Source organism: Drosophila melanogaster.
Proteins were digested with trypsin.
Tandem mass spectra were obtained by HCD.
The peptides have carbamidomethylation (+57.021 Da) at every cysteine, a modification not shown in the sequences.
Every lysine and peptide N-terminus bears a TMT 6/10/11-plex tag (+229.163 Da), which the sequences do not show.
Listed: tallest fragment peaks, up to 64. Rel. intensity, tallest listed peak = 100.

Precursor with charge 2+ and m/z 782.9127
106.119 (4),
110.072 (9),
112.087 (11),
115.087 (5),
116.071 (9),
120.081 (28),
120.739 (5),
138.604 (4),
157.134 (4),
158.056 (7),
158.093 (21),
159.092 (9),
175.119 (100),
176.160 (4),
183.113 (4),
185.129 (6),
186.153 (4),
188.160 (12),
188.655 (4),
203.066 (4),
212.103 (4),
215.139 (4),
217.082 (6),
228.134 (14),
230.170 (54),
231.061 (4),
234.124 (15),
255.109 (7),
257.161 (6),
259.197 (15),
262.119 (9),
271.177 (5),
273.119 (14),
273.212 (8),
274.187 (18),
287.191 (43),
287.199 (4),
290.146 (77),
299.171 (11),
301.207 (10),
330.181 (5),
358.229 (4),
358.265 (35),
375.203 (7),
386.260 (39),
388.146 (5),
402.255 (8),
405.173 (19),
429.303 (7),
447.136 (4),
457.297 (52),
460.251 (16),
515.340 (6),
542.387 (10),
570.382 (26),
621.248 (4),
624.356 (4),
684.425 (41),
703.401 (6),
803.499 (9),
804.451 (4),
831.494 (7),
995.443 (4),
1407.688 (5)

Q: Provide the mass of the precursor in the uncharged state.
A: By the relation M = (m/z − 1.00728) × 2, M is 1563.811 Da.

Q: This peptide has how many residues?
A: Number of residues: 12.

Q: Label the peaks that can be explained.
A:
175.119 → y1 +R
290.146 → y2 +D
405.173 → y3 +D
621.248 → y5 +TD
995.443 → y8 +NFI
287.191 → b1 +G
386.260 → b2 +V
457.297 → b3 +A
570.382 → b4 +I
684.425 → b5 +N
831.494 → b6 +F
158.093 → y1-17
273.119 → y2-17
388.146 → y3-17
259.197 → a1
358.265 → a2
429.303 → a3
542.387 → a4
803.499 → a6
157.134 → internal-AI-28
185.129 → internal-AI
203.066 → internal-DD-28
215.139 → internal-IT
217.082 → internal-TD
228.134 → internal-IN
231.061 → internal-DD
234.124 → internal-NF-28
262.119 → internal-NF
299.171 → internal-AIN
375.203 → internal-INF
447.136 → internal-TDDD
112.087 → imm(R-17)
120.081 → imm(F)
230.170 → cleaved tag

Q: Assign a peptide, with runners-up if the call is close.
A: GVAINFITDDDR, 0.99

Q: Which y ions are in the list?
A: y1, y2, y3, y5 and y8.